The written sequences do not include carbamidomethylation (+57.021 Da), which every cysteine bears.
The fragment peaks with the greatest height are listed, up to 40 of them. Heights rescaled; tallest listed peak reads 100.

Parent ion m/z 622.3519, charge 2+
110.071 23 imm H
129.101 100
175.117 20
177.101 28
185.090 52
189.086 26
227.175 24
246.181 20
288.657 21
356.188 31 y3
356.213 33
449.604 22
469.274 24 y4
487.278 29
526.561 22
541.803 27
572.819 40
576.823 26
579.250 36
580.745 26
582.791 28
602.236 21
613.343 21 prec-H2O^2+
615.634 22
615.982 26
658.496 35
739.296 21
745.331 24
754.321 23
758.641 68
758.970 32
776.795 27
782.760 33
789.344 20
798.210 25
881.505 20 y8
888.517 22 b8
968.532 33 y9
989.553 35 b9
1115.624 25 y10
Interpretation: KFSLDALITHV [0.99]
Molecular formula: C58H94N14O16
Precursor mass error: -6.4 ppm
Explained intensity: 20%
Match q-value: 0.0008
Residues the ladder does not order: L4-L7, H10-V11

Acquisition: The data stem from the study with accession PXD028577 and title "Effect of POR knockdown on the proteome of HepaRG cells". Sample source (organism): Homo sapiens. Experimental condition: strain: HepaRG; material: differentiated HepaRG cells. Cleaved with trypsin. Instrument for these spectra: 6550 iFunnel Q-TOF LC/MS.